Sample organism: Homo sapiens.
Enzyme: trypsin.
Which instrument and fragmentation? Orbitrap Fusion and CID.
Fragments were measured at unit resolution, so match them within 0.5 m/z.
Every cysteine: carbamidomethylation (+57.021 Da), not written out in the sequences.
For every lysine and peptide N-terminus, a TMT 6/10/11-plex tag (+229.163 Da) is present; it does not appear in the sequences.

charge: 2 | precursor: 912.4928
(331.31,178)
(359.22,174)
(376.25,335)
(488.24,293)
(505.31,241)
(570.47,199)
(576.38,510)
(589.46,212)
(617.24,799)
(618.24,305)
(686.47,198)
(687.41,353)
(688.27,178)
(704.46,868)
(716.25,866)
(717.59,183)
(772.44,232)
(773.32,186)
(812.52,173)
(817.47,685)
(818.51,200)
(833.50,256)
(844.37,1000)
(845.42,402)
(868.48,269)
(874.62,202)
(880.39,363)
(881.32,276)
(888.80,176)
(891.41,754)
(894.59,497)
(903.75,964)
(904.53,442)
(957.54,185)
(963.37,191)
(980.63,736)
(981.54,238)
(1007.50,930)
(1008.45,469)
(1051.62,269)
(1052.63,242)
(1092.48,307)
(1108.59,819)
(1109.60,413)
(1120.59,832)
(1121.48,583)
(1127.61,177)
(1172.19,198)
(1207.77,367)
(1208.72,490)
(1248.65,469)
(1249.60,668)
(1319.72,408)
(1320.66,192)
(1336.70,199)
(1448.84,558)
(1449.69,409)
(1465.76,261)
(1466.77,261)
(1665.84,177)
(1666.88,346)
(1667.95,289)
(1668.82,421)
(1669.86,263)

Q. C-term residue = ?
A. Lysine [K].

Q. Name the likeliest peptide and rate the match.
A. EEEVQYIQAEK
Certainty: 0.99

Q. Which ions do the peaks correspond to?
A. y(1) = 376.25, y(2) = 505.31, y(3) = 576.38, y(4) = 704.46, y(5) = 817.47, y(6) = 980.63, y(7) = 1108.59, y(8) = 1207.77, y(9) = 1336.70, y(10) = 1465.76, b(1) = 359.22, b(2) = 488.24, b(3) = 617.24, b(4) = 716.25, b(5) = 844.37, b(6) = 1007.50, b(7) = 1120.59, b(8) = 1248.65, b(9) = 1319.72, b(10) = 1448.84, y(4)-H2O = 686.47, a(1) = 331.31, a(3) = 589.46, parent-H2O 2+ = 903.75, b(3) iso1 = 618.24, y(5) iso1 = 818.51, b(5) iso1 = 845.42, y(6) iso1 = 981.54, b(6) iso1 = 1008.45, y(7) iso1 = 1109.60, b(7) iso1 = 1121.48, b(9) iso1 = 1320.66, b(10) iso1 = 1449.69, y(10) iso1 = 1466.77